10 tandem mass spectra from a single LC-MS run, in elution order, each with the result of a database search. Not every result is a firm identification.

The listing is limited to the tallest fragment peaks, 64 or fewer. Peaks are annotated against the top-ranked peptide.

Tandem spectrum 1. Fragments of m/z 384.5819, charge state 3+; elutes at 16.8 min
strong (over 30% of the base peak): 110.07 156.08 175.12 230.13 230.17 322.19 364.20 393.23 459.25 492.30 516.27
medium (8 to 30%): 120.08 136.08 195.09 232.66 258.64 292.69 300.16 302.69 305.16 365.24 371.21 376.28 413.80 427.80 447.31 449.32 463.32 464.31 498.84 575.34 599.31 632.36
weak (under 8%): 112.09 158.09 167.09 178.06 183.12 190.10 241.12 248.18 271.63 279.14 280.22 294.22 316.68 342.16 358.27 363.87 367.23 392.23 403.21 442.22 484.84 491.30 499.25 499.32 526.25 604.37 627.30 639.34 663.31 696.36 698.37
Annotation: 156.08 = y1, 294.22 = b1²⁺, 427.80 = b4²⁺, 463.32 = b5²⁺, 498.84 = b6²⁺, 110.07 = imm H, 230.17 = tag ion
Shortlist:
- (tmt)-K(tmt)PGLAAH | 30%
Measured neutral mass: 1150.724 Da

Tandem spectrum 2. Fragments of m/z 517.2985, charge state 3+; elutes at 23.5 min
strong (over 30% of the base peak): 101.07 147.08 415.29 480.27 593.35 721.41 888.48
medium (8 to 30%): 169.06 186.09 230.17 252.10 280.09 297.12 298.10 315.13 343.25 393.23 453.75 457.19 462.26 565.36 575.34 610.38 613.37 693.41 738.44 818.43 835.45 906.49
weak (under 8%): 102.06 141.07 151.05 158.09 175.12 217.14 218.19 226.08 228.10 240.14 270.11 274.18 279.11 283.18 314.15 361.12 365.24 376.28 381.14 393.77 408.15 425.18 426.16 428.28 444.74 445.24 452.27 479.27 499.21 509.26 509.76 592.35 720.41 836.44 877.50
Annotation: 175.12 = y1, 575.34 = y5, 343.25 = b1, 818.43 = b5, 158.09 = y1-NH3, 101.07 = imm Q, 102.06 = imm E, 230.17 = tag ion
Shortlist:
- (tmt)-LQMSERSILSR picked at isotope +1 | 45%
Measured neutral mass: 1548.874 Da (M+1 peak)

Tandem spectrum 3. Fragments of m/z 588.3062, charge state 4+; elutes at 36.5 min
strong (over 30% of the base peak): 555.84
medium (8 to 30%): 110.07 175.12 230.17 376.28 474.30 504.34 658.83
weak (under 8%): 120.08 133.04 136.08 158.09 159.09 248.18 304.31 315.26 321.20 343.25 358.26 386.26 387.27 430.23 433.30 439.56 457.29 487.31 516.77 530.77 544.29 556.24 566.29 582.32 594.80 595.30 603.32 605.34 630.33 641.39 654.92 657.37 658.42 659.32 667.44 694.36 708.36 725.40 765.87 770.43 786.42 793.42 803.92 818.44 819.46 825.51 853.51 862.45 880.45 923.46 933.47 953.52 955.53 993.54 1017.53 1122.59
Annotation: 175.12 = y1, 387.27 = y3, 474.30 = y4, 658.42 = y6, 818.44 = y7, 933.47 = y8, 516.77 = y9²⁺, 544.29 = b3, 657.37 = b4, 786.42 = b5, 923.46 = b6, 530.77 = b7²⁺, 566.29 = b8²⁺, 594.80 = b9²⁺, 658.83 = b10²⁺, 439.56 = b10³⁺, 708.36 = b11²⁺, 765.87 = b12²⁺, 158.09 = y1-NH3, 641.39 = y6-NH3, 321.20 = y6-NH3²⁺, 110.07 = imm H, 133.04 = imm C(cam), 230.17 = tag ion, 595.30 = b9²⁺ iso1
Shortlist:
- (tmt)-AQDIEHHAGQVDC(cam)ALSLVR picked at isotope +2 | 99%
Monoisotopic mass: 2347.1906 Da; Cleavages seen: 14 of 18; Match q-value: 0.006; Measured neutral mass: 2349.196 Da (M+2 peak)

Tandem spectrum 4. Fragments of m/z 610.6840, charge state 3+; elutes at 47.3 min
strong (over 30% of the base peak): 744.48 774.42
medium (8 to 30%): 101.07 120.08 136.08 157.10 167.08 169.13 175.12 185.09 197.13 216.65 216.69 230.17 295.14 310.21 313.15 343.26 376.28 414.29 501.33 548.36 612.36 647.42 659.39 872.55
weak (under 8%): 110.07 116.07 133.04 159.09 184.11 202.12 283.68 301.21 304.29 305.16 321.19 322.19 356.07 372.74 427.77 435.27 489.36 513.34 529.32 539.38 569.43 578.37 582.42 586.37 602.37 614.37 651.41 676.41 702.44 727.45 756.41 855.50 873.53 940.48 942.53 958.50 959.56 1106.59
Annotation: 175.12 = y1, 322.19 = y2, 435.27 = y3, 548.36 = y4, 647.42 = y5, 744.48 = y6, 372.74 = y6²⁺, 872.55 = y7, 959.56 = y8, 301.21 = b1, 414.29 = b2, 501.33 = b3, 602.37 = b4, 659.39 = b5, 774.42 = b6, 958.50 = b8, 305.16 = y2-NH3, 727.45 = y6-NH3, 855.50 = y7-NH3, 942.53 = y8-NH3, 756.41 = b6-H2O, 157.10 = int PS-CO, 167.08 = int PS-H2O, 169.13 = int PV-CO, 185.09 = int PS, 197.13 = int PV, 295.14 = int PSQ-H2O, 310.21 = int PVL, 313.15 = int PSQ, 101.07 = imm Q, 120.08 = imm F, 230.17 = tag ion
Shortlist:
- (tmt)-ALSTGDPSQPVLLFR | 99%
Monoisotopic mass: 1829.0250 Da; Cleavages seen: 14 of 14; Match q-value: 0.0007; Organism: Rattus norvegicus; Measured neutral mass: 1829.030 Da; Termini: one end was not made by the enzyme

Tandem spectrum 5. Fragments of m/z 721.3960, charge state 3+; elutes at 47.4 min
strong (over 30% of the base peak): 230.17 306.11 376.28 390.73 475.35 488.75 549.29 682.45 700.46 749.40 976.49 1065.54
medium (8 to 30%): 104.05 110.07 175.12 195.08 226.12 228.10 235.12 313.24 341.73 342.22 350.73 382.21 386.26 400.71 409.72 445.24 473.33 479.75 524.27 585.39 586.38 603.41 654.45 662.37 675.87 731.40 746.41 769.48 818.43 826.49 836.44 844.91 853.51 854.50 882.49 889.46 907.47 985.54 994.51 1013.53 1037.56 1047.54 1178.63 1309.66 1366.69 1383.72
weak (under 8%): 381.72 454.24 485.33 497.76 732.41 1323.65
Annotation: nothing assigned
Shortlist: none found
Measured neutral mass: 2161.166 Da

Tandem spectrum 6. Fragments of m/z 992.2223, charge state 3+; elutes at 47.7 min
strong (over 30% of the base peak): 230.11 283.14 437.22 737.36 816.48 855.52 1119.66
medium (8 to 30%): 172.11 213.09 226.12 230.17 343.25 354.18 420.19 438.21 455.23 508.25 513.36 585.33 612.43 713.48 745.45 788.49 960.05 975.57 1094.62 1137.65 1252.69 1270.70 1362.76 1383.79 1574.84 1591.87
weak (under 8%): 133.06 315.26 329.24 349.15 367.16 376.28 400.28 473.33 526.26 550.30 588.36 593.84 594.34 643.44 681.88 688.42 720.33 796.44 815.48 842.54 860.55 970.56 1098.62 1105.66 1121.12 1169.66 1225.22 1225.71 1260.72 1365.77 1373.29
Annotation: 133.06 = y1, 230.11 = y2, 455.23 = y4, 526.26 = y5, 737.36 = y7, 1094.62 = y8, 1591.87 = y13, 796.44 = y13²⁺, 343.25 = b1, 688.42 = b4, 745.45 = b5, 816.48 = b6, 970.56 = b8, 1098.62 = b9, 1169.66 = b10, 1270.70 = b11, 1383.79 = b12, 1119.66 = b18²⁺, 1260.72 = b21²⁺, 213.09 = y2-NH3, 437.22 = y4-H2O, 720.33 = y7-NH3, 1362.76 = y11-NH3, 681.88 = y11-NH3²⁺, 1574.84 = y13-NH3, 1252.69 = b11-H2O, 1365.77 = b12-H2O, 315.26 = a1, 513.36 = a3, 788.49 = a6, 226.12 = int PQ, 283.14 = int PGQ, 354.18 = int APGQ, 508.25 = int PNAPQ, 643.44 = int ATLK(tmt), 855.52 = int PDATLK(tmt), 230.17 = tag ion
Shortlist:
- (tmt)-LPTFGAPGQATIPDATLK(tmt)PNAPQPN | 99%
Monoisotopic mass: 2973.6330 Da; Cleavages seen: 15 of 24; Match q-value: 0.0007; Organism: Rattus norvegicus; Measured neutral mass: 2973.645 Da; Termini: one end was not made by the enzyme

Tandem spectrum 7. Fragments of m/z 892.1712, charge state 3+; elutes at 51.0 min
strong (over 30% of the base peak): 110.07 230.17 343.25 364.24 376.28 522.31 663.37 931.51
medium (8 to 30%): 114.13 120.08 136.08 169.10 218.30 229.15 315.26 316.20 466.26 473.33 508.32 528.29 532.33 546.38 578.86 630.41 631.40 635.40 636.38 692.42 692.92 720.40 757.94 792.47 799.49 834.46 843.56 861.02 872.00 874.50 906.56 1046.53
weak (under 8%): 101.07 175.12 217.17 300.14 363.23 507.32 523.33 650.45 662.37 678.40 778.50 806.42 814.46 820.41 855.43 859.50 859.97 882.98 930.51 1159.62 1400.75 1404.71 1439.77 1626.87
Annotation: 376.28 = y1, 507.32 = y2, 834.46 = y5, 931.51 = y6, 466.26 = y6²⁺, 1046.53 = y7, 1159.62 = y8, 1404.71 = y10, 343.25 = b1, 650.45 = b4, 778.50 = b5, 906.56 = b6, 522.31 = b7²⁺, 578.86 = b8²⁺, 635.40 = b9²⁺, 692.42 = b10²⁺, 757.94 = b11²⁺, 872.00 = b13²⁺, 315.26 = a1, 101.07 = imm Q, 110.07 = imm H, 230.17 = tag ion, 508.32 = y2 iso1, 692.92 = b10²⁺ iso1
Shortlist:
- (tmt)-LPPIQQHILNMLDPPTEMK(tmt) picked at isotope +1 | 99%
Monoisotopic mass: 2672.4799 Da; Cleavages seen: 14 of 18; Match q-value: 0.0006; Measured neutral mass: 2673.492 Da (M+1 peak)

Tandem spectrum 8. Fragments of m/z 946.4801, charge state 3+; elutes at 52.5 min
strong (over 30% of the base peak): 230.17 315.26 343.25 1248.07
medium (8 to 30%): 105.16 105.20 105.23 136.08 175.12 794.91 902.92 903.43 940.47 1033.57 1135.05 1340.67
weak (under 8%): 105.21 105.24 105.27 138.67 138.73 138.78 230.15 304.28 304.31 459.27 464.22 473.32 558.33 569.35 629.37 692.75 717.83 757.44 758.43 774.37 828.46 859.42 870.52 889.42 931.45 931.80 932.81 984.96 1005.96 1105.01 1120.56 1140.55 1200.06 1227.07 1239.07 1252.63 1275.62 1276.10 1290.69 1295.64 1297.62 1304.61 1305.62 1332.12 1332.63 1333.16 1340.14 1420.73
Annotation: 175.12 = y1, 459.27 = y4, 558.33 = y5, 629.37 = y6, 757.44 = y7, 870.52 = y8, 1033.57 = y9, 1290.69 = y12, 859.42 = y15²⁺, 1135.05 = y20²⁺, 1248.07 = y22²⁺, 343.25 = b1, 569.35 = b3, 828.46 = b6, 1120.56 = b8, 1239.07 = y22-H2O²⁺, 315.26 = a1, 940.47 = prec-H2O³⁺, 136.08 = imm Y, 230.17 = tag ion
Shortlist:
- (tmt)-LPEGTTYEEYLGAEYLQAVGNIR with a sodium ion in place of a proton (+21.982 Da) (unlocalised) | 90%
Measured neutral mass: 2836.418 Da

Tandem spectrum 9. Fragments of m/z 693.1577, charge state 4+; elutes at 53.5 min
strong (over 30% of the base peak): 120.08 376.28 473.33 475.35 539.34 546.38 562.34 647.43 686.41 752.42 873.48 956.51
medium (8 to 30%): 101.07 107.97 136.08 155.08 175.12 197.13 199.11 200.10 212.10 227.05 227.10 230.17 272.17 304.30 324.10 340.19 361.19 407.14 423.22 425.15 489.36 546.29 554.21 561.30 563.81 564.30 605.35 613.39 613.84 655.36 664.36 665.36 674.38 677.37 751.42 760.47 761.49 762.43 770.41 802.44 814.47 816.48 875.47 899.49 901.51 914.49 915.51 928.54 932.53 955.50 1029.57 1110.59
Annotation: 376.28 = y1, 475.35 = y2, 546.38 = y3, 647.43 = y4, 564.30 = b8²⁺, 613.84 = b9²⁺, 664.36 = b10²⁺, 762.43 = b12²⁺, 875.47 = b14²⁺, 1110.59 = b8-NH3, 655.36 = b10-H2O²⁺, 802.44 = b13-NH3²⁺, 340.19 = int PEL, 423.22 = int PVPE, 101.07 = imm Q, 120.08 = imm F, 230.17 = tag ion
Shortlist:
- (tmt)-IHGFTVN(deam)QVTPVPELFLTAVK(tmt) | 70%
- (tmt)-IHGFTVNQ(deam)VTPVPELFLTAVK(tmt) | 10%
Measured neutral mass: 2768.602 Da

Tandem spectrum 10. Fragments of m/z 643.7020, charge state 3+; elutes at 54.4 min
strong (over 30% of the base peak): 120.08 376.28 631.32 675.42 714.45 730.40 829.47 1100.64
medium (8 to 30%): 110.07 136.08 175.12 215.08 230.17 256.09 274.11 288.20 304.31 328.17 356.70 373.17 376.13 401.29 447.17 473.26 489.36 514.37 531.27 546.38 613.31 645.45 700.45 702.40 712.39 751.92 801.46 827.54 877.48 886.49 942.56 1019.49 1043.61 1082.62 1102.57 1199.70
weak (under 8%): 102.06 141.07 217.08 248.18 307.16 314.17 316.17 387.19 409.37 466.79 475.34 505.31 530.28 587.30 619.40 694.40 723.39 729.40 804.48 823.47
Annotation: 175.12 = y1, 288.20 = y2, 401.29 = y3, 514.37 = y4, 714.45 = y6, 827.54 = y7, 942.56 = y8, 1043.61 = y9, 1100.64 = y10, 1199.70 = y11, 473.26 = b2, 530.28 = b3, 631.32 = b4, 730.40 = b5, 829.47 = b6, 886.49 = b7, 1102.57 = b9, 1082.62 = y10-H2O, 613.31 = b4-H2O, 712.39 = b5-H2O, 702.40 = a5, 217.08 = int TD, 256.09 = int N(deam)GT-H2O, 274.11 = int N(deam)GT, 314.17 = int IAE, 373.17 = int N(deam)GTV, 387.19 = int GTDI, 102.06 = imm E, 230.17 = tag ion
Shortlist:
- (tmt)-QN(deam)GTVVGTDIAELLLR | 90%
- (tmt)-Q(deam)NGTVVGTDIAELLLR | 5%
Monoisotopic mass: 1928.0781 Da; Cleavages seen: 13 of 15; Measured neutral mass: 1928.084 Da

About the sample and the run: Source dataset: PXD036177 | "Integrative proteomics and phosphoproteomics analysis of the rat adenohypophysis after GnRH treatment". Source species: Rattus norvegicus. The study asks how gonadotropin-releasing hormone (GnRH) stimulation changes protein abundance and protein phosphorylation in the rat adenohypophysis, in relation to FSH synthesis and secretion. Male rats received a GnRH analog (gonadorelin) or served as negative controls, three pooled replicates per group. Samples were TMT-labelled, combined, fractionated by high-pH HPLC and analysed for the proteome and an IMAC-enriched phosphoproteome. The sample: material: adenohypophysis; multiplexed conditions: negative control and GnRH (gonadorelin) treated. Protein digestion was performed with trypsin. Fragmentation by HCD; spectra measured on Q Exactive HF.